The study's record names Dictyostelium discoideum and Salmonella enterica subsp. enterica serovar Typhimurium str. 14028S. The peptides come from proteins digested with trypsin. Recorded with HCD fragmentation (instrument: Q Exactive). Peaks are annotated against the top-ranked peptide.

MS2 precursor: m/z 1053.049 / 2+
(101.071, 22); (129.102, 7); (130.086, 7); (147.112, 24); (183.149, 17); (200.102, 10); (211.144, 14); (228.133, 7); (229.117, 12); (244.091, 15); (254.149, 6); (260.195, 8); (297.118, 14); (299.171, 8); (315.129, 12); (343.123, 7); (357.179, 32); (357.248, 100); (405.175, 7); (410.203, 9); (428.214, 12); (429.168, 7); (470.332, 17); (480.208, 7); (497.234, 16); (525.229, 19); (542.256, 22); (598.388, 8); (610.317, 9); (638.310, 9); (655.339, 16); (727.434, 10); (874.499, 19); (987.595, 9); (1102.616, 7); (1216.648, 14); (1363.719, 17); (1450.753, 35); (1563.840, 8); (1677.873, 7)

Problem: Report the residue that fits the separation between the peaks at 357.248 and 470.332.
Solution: A gap of 113.084 fits leucine or isoleucine (L/I), residue mass 113.084.

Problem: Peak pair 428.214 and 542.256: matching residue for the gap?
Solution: That is a gap of 114.042, so it matches asparagine (N) (residue mass 114.043).

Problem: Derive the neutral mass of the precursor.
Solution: Computed: 2104.083 Da. Method: (m/z − 1.00728) × 2.

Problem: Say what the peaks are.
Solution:
147.112 → y(1)
260.195 → y(2)
357.248 → y(3)
470.332 → y(4)
598.388 → y(5)
727.434 → y(6)
874.499 → y(7)
987.595 → y(8)
1102.616 → y(9)
1216.648 → y(10)
1363.719 → y(11)
1450.753 → y(12)
1563.840 → y(13)
1677.873 → y(14)
229.117 → b(2)
357.179 → b(3)
428.214 → b(4)
542.256 → b(5)
655.339 → b(6)
129.102 → y(1)-18
130.086 → y(1)-17
410.203 → b(4)-18
525.229 → b(5)-17
638.310 → b(6)-17
183.149 → internal-IP-28
200.102 → internal-QA
211.144 → internal-IP
228.133 → internal-NL
244.091 → internal-DQ
299.171 → internal-ANL
315.129 → internal-DQA
405.175 → internal-FEQ
429.168 → internal-DQAN
101.071 → immonium Q

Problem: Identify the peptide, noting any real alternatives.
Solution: LDQANLSFNDIFEQIPIK (prob. 99%)

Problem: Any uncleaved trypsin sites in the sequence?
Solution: No, none.

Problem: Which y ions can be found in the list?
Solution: y1, y2, y3, y4, y5, y6, y7, y8, y9, y10, y11, y12, y13 and y14.

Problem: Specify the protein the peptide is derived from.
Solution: Eukaryotic translation initiation factor 3 subunit H (eif3H, Q54UD0, Dictyostelium discoideum), residues 167 to 184.